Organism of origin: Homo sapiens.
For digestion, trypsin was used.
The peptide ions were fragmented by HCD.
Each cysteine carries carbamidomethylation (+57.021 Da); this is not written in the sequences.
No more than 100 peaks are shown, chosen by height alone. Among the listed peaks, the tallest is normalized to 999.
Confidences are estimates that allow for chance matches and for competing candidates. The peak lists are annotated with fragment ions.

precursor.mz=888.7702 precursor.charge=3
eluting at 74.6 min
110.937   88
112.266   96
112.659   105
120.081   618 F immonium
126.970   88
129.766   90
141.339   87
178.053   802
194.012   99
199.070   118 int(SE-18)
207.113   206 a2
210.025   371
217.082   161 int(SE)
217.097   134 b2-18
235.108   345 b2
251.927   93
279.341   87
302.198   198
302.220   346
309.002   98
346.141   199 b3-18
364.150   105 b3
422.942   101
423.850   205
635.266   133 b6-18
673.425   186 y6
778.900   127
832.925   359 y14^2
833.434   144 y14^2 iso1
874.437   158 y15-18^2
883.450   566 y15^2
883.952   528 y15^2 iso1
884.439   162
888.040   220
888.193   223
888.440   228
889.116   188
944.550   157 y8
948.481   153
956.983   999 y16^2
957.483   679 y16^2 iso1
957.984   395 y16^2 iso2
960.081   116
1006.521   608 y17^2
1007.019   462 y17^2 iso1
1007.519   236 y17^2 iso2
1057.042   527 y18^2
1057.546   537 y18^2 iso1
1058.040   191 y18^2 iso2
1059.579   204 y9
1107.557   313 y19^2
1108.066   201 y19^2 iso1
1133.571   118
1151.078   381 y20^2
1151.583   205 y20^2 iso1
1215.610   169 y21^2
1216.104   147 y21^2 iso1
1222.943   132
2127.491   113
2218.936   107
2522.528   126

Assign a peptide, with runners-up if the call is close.
FSESTTVFTGQCFIDRN(deam)GKEVLK
Posterior probability: 98%